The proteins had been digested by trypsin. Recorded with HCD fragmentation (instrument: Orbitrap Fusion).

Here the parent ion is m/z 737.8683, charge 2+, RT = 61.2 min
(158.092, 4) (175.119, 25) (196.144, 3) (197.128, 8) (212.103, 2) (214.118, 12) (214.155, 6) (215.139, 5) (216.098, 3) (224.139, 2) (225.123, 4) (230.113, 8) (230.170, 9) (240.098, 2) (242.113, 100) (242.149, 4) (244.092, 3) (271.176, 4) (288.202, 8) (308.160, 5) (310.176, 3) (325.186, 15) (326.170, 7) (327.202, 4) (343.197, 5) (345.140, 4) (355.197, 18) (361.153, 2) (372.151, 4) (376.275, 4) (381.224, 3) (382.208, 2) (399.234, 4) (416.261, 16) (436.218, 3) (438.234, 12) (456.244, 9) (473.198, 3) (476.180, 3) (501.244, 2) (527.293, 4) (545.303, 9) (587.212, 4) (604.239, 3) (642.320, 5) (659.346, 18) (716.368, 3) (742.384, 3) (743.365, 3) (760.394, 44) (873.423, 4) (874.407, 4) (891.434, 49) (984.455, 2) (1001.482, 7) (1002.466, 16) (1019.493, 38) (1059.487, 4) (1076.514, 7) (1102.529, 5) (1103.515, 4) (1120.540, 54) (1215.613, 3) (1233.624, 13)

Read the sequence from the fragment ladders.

The precursor ion at m/z 737.8683 carries charge 2+, so its neutral mass is 1473.722 Da.

y ladder, read from the C-terminal end, beginning with water plus a proton (19.018):
y1 175.119: +156.101 = R
y2 288.202: +113.083 = L/I
y3 416.261: +128.059 = Q
y4 545.303: +129.042 = E
y5 659.346: +114.043 = N
y6 760.394: +101.048 = T
y7 891.434: +131.040 = M
y8 1019.493: +128.059 = Q
y9 1120.540: +101.047 = T
y10 1233.624: +113.084 = L/I
The whole peptide (MH+) lies 241.11 above the last y ion, matching a stretch that the mass alone does not identify

The b series is read from the N-terminus and starts from a proton (1.007):
b ion 242.113: +241.106 = a stretch that the mass alone does not identify
b ion 355.197: +113.084 = L/I
b ion 456.244: +101.047 = T

Putting the steps together: <241.106>LTQMTNEQLR. This is not a full sequence. L stands for leucine or isoleucine, which have the same mass.

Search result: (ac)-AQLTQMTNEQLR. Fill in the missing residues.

(ac)-AQ accounts for the 241.106 gap (calc. 241.106).
The whole peptide comes to 1473.725 Da, against 1473.722 measured.

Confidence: confident
Peak identities: 158.092: y1-NH3 | 175.119: y1 | 197.128: int(LT-H2O) | 212.103: int(TQ-H2O) | 214.118: a2 | 214.155: int(QL-CO) | 215.139: int(LT) | 216.098: int(TN) | 230.113: int(TQ) | 242.113: b2 | 242.149: int(QL) | 244.092: int(NE) | 271.176: y2-NH3 | 288.202: y2 | 325.186: int(QLT-H2O) | 327.202: a3 | 343.197: int(QLT) | 345.140: int(TNE) | 355.197: b3 | 361.153: int(TQM) | 372.151: int(NEQ) | 399.234: y3-NH3 | 416.261: y3 | 438.234: b4-H2O | 456.244: b4 | 473.198: int(TNEQ) | 476.180: int(MTNE) | 501.244: y8-H2O++ | 527.293: y4-H2O | 545.303: y4 | 642.320: y5-NH3 | 659.346: y5 | 742.384: y6-H2O | 743.365: y6-NH3 | 760.394: y6 | 873.423: y7-H2O | 874.407: y7-NH3 | 891.434: y7 | 1001.482: y8-H2O | 1002.466: y8-NH3 | 1019.493: y8 | 1102.529: y9-H2O | 1103.515: y9-NH3 | 1120.540: y9 | 1215.613: y10-H2O | 1233.624: y10